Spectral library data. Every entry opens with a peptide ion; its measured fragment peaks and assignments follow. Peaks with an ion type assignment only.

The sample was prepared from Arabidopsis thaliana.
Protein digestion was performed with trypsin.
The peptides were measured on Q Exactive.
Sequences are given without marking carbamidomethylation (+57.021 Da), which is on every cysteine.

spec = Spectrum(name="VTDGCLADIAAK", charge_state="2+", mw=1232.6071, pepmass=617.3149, peak_list=[(129.1030, 47.5, "y1-H2O"), (130.0870, 20.9, "y1-NH3"), (133.0440, 14.7, "imm. C(cam)"), (147.1140, 29.4, "y1"), (173.1300, 100.0, "a2"), (183.1150, 17.5, "b2-H2O"), (201.1250, 52.5, "b2"), (217.0830, 21.5, "int(TD)"), (218.1510, 22.4, "y2"), (289.1880, 32.6, "y3"), (300.1570, 16.8, "int(LAD)"), (333.0890, 17.4, "int(DGC)"), (402.2730, 39.6, "y4"), (517.3030, 36.2, "y5"), (588.3400, 64.8, "y6"), (701.4310, 50.7, "y7"), (861.4650, 21.7, "y8"), (918.4740, 65.1, "y9"), (1033.5020, 88.1, "y10"), (1134.5610, 24.4, "y11")])
Certainty: 0.99

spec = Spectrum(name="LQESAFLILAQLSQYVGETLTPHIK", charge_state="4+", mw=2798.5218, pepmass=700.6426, peak_list=[(120.0820, 100.0, "imm. F"), (129.1030, 17.9, "y1-H2O"), (136.0760, 19.5, "imm. Y"), (147.1140, 16.8, "y1"), (157.1340, 7.6, "int(LA-CO)"), (185.1290, 7.0, "int(LA)"), (199.1810, 7.6, "int(LI-CO)"), (200.1040, 13.8, "int(AQ)"), (201.1240, 7.3, "int(LS)"), (216.0990, 7.8, "int(SQ)"), (227.1770, 6.9, "int(LI)"), (242.1500, 15.0, "b2"), (313.1890, 20.2, "int(LAQ)"), (494.3100, 48.8, "y4"), (595.3540, 18.3, "y5"), (676.3330, 20.9, "b6"), (708.4470, 11.7, "y6"), (789.4220, 32.5, "b7"), (809.4930, 15.1, "y7"), (902.5000, 14.2, "b8"), (995.5580, 56.2, "y9"), (1094.6150, 19.6, "y10"), (1257.6780, 17.4, "y11")])
Certainty: 0.99

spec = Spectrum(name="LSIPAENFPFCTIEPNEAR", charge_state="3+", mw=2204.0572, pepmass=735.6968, peak_list=[(120.0820, 30.7, "imm. F"), (133.0440, 9.8, "imm. C(cam)"), (169.0980, 8.3, "int(PA)"), (175.1200, 12.2, "y1"), (201.1250, 10.0, "b2"), (211.1460, 15.3, "int(IP)"), (245.1290, 11.7, "y4^2"), (246.1570, 17.7, "y2"), (296.1990, 10.3, "b3-H2O"), (298.1420, 14.1, "int(PAE)"), (412.1850, 17.0, "int(PAEN)"), (559.2520, 22.3, "int(PAENF)"), (586.2970, 100.0, "y5"), (697.3280, 11.5, "y6-H2O"), (715.3410, 54.3, "y6"), (828.4280, 29.0, "y7"), (929.4740, 29.2, "y8"), (1089.5100, 19.8, "y9"), (1333.6390, 21.4, "y11")])
Certainty: 0.99